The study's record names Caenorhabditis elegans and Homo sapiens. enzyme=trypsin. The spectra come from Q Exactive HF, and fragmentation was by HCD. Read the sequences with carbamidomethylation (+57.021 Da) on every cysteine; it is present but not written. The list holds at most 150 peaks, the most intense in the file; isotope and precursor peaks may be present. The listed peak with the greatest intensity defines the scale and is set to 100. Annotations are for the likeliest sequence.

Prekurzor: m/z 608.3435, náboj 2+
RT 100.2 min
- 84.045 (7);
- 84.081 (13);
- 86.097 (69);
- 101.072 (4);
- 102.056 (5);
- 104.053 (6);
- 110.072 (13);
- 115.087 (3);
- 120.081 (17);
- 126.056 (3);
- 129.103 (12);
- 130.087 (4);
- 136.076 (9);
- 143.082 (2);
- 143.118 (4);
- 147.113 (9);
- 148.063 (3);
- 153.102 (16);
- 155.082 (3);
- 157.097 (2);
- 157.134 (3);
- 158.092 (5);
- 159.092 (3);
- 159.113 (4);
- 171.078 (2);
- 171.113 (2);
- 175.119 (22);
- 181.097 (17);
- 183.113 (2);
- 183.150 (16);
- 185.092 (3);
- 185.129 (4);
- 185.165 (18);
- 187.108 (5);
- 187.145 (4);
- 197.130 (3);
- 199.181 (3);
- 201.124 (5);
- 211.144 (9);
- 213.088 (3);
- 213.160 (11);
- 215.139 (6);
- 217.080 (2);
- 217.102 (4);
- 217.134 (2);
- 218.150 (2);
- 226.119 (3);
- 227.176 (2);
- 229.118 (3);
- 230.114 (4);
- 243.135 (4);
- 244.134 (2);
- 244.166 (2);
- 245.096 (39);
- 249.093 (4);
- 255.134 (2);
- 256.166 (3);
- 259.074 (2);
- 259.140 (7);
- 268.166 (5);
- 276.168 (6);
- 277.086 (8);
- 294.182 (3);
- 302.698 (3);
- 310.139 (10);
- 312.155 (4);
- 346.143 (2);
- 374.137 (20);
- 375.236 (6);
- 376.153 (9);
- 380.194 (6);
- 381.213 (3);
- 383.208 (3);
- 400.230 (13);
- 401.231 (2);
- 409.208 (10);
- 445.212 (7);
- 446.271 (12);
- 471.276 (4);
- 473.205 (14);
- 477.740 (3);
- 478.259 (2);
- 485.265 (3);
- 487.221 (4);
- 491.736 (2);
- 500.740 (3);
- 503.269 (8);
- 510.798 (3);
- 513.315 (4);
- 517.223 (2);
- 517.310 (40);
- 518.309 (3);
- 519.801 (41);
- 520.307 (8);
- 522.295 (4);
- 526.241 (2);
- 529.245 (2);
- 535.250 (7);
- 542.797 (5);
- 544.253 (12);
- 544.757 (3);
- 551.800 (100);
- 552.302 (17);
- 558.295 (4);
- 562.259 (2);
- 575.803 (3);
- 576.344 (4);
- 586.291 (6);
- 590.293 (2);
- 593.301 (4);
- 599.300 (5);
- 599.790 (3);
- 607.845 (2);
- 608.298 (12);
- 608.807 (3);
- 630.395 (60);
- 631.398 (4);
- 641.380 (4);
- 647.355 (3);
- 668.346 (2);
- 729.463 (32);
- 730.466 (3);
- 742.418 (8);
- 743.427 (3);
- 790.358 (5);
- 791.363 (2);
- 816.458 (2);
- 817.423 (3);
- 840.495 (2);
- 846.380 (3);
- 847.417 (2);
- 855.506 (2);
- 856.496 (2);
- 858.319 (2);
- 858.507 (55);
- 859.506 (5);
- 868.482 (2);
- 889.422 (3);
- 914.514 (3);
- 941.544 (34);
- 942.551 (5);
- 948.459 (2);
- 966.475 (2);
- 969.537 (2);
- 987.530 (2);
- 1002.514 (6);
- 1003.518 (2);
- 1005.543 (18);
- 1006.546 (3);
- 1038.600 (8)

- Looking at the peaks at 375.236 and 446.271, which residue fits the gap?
  The interval measures 71.035 and matches alanine (A), residue mass 71.037.

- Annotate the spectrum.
  175.119: y1
276.168: y2
375.236: y3
446.271: y4
517.310: y5
630.395: y6
729.463: y7
858.507: y8
1005.543: y9
503.269: y9++
551.800: y10++
211.144: b2
487.221: b4
586.291: b5
158.092: y1-NH3
259.140: y2-NH3
840.495: y8-H2O
941.544: y9-CH4SO
987.530: y9-H2O
471.276: y9-CH4SO++
1038.600: y10-CH4SO
519.801: y10-CH4SO++
542.797: y10-H2O++
294.182: b3-CH4SO
522.295: b5-CH4SO
183.150: a2
558.295: a5
576.344: prec-CH4SO++
115.087: internal-AA-CO
143.082: internal-AA
143.118: internal-AV-CO
157.134: internal-IA-CO
171.113: internal-AV
183.113: internal-VT-H2O
185.129: internal-IA
185.165: internal-VI-CO
201.124: internal-VT
213.160: internal-VI
217.102: internal-PM[Oxidation]-CO
229.118: internal-EV
245.096: internal-PM[Oxidation]
249.093: internal-M[Oxidation]E-CO
256.166: internal-IAA
259.074: internal-M[Oxidation]E-H2O
277.086: internal-M[Oxidation]E
374.137: internal-PM[Oxidation]E
376.153: internal-M[Oxidation]EV
473.205: internal-PM[Oxidation]EV
84.045: imm E-H2O
86.097: imm L/I
102.056: imm E
104.053: imm M
518.309: y5 isotope
520.307: y10-CH4SO++ isotope
552.302: y10++ isotope
631.398: y6 isotope
730.466: y7 isotope
859.506: y8 isotope
942.551: y9-CH4SO isotope
1006.546: y9 isotope

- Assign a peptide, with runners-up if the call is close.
  - IPM[Oxidation]EVIAAVTR, 99%